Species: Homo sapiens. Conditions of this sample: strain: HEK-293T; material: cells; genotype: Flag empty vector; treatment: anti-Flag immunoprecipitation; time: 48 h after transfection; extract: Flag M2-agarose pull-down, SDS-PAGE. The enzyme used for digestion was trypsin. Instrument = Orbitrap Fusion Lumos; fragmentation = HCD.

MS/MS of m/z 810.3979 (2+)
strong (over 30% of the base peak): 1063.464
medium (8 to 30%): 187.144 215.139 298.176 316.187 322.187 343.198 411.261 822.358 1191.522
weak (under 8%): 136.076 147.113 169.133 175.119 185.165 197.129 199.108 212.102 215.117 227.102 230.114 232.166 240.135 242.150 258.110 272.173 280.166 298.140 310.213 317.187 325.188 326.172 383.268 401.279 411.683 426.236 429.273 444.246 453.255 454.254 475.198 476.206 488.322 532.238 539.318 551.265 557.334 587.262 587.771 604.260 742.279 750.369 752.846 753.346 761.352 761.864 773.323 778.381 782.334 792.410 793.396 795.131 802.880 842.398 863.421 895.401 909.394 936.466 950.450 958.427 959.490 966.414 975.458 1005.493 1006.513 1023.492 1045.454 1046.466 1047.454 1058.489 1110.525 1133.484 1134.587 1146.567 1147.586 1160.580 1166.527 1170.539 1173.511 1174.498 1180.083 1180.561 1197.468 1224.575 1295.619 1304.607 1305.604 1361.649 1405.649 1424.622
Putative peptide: TITLQPGSPC[Propionamide]NDFR
Assignment confidence: 0.70
Observed mass: 1618.781 Da
Fragment matches: 175.119 y1, 187.144 a2, 197.129 b2-H2O, 215.139 b2, 242.150 int(LQ), 298.176 b3-H2O, 316.187 b3, 322.187 y2, 325.188 int(TLQ-H2O), 343.198 int(TLQ), 401.279 a4, 411.261 b4-H2O, 429.273 b4, 475.198 y8-NH3^2, 532.238 y9^2, 539.318 b5-H2O, 551.265 y4, 557.334 b5, 587.262 y10-H2O^2, 822.358 y6, 909.394 y7, 966.414 y8, 1045.454 y9-H2O, 1063.464 y9, 1173.511 y10-H2O, 1174.498 y10-NH3, 1191.522 y10, 1304.607 y11, 1305.604 y11 M+1, 1405.649 y12